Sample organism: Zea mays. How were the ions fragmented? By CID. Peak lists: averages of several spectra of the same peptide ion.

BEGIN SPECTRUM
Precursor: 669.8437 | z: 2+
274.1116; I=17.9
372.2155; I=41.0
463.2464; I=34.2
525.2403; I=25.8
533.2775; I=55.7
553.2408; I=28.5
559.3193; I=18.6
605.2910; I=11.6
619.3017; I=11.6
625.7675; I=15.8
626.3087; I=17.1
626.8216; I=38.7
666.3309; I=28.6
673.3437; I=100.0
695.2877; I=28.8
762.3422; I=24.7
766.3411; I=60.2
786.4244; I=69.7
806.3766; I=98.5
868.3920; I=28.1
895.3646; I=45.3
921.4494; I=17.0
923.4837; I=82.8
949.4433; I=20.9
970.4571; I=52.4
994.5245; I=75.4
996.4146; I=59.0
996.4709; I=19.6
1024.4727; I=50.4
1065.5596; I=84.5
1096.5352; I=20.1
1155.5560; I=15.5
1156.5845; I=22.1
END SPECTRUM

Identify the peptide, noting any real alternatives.
SWAAHIDSVGPAK
Assignment confidence: 0.99

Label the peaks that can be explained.
274.1116: b2; 372.2155: y4; 533.2775: y11++; 553.2408: b5; 626.3087: y12++; 666.3309: b6; 673.3437: y7; 786.4244: y8; 868.3920: b8; 923.4837: y9; 949.4433: b9-H2O; 994.5245: y10; 996.4709: a10; 1024.4727: b10; 1065.5596: y11